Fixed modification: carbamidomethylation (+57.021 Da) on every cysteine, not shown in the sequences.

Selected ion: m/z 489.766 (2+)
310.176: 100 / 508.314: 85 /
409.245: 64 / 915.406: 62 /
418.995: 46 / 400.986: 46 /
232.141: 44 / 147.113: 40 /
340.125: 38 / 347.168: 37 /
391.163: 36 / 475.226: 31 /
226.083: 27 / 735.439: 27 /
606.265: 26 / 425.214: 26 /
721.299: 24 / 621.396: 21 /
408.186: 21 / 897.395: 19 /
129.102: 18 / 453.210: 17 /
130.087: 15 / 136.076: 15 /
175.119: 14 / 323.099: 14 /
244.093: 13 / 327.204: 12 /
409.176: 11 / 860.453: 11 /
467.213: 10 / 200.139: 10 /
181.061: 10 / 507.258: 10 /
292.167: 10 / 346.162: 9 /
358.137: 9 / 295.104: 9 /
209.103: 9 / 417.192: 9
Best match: ENNIVVYK, 0.99
Matched intensity: 48%
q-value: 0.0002
Taxon: Trichoplusia ni
Neutral mass: 977.517 Da
Residues whose order the peaks leave open: E1-N2
Fragment annotation:
129.102 y1-H2O
130.087 y1-NH3
136.076 Y immonium
147.113 y1
226.083 b2-H2O
244.093 b2
292.167 y2-H2O
310.176 y2
327.204 int NIV
340.125 b3-H2O
358.137 b3
409.245 y3
453.210 b4-H2O
508.314 y4
621.396 y5
735.439 y6

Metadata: The study covers Spodoptera frugiperda and Trichoplusia ni. Conditions of this sample: strain: High Five; material: cells; extract: tryptic peptides, high pH reversed-phase prefractionated; method: MaxQuant Andromeda peak list, HCD FTMS. Proteins were proteolysed with trypsin. The software merged each recognised isotope cluster into one peak at charge 1.